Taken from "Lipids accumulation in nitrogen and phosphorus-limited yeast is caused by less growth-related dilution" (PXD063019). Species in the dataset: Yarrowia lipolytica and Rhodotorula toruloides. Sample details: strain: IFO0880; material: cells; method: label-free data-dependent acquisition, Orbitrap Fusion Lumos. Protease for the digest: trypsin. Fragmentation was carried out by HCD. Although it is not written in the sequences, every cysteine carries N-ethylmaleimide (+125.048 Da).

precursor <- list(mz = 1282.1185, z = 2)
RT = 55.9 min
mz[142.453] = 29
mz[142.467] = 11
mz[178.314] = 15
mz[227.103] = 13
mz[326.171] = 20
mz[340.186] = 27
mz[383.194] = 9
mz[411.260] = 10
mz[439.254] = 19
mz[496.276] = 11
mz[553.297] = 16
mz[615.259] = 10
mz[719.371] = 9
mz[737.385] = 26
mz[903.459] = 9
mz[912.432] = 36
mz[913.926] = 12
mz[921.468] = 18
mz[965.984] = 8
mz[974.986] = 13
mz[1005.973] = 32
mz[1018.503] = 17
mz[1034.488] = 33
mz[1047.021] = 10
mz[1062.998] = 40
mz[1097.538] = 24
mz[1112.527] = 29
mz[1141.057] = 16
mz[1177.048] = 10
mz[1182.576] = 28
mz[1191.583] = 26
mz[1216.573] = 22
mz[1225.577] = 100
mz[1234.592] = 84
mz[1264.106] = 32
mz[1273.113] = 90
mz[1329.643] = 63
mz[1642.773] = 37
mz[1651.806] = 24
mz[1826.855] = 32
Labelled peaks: 615.259 -> y6; 912.432 -> y9 +PSI; 1234.592 -> y13; 1642.773 -> y17; 1826.855 -> y19 +PS; 913.926 -> y19 2+; 1005.973 -> y21 2+ +PS; 1034.488 -> y22 2+ +G; 1062.998 -> y23 2+ +G; 1112.527 -> y24 2+ +V; 1177.048 -> y25 2+ +E; 1225.577 -> y26 2+ +P; 340.186 -> b3 +IPE; 439.254 -> b4 +V; 496.276 -> b5 +G; 553.297 -> b6 +G; 737.385 -> b8 +PS; 921.468 -> b10 +PS; 1329.643 -> b14; 1651.806 -> b18; 974.986 -> b21 2+ +PSI; 1047.021 -> b23 2+ +SG; 1097.538 -> b24 2+ +T; 1141.057 -> b25 2+ +S; 1191.583 -> b26 2+ +T; 1216.573 -> y13-H2O; 719.371 -> b8-H2O; 903.459 -> b10-H2O; 965.984 -> b21-H2O 2+; 1182.576 -> b26-H2O 2+; 411.260 -> a4; 1273.113 -> p-H2O 2+; 227.103 -> internal PE; 326.171 -> internal PEV; 383.194 -> internal PEVG
Top hit: IPEVGGPSPSPSSHPGPAPSISGTSTY
ID confidence: very high, 99%
Modifications: none | Theoretical neutral mass: 2562.2238 Da | Precursor mass error: -0.5 ppm | Explained intensity: 90% | Bond coverage: 15 of 26 | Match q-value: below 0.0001 | Protein: BY PROTMAP: gi|472587189|gb|EMS24688.1| plasma membrane SNARE protein [Rhodosporidium toruloides NP11] gi|647394624|emb|CDR35856.1| RHTO0S01e08702g1_1 [Rhodosporidium toruloides] (FGENESH: predicted gene_2.488, A0A0K3C999) | Protein positions: 12-38 | Observed mass: 2562.222 Da | Specificity: one end was not made by the enzyme | Order not fixed by the main ion series: P7-S8, P9-S10, P11-H14, P15-A18, P19-I21, S22-G23